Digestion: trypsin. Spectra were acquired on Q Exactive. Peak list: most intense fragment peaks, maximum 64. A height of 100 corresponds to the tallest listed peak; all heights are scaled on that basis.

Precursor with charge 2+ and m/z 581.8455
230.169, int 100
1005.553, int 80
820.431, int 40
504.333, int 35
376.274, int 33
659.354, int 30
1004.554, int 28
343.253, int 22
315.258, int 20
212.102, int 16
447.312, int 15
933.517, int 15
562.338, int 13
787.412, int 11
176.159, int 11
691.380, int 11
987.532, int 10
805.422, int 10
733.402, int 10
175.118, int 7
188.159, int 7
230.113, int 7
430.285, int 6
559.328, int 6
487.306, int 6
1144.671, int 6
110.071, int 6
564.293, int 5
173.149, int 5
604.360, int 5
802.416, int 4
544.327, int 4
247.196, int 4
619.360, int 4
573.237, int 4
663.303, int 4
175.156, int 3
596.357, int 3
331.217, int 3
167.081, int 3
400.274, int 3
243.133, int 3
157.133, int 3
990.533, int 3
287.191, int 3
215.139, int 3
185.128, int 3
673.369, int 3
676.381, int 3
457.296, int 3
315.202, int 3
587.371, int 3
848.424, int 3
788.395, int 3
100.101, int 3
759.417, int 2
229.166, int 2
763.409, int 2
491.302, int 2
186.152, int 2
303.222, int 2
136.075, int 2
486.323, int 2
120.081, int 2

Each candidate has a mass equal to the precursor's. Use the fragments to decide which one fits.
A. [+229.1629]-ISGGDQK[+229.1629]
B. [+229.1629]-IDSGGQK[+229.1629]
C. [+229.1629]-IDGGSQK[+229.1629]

A, [+229.1629]-ISGGDQK[+229.1629].

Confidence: 99%
Assigned peaks:
230.169	intact tag
820.431	y6
504.333	y2
376.274	y1
659.354	b5
343.253	b1
315.258	a1
787.412	b6
733.402	y5
430.285	b2
487.306	b3
802.416	y6-H2O
544.327	b4
619.360	y3
676.381	y4
759.417	a6
486.323	y2-H2O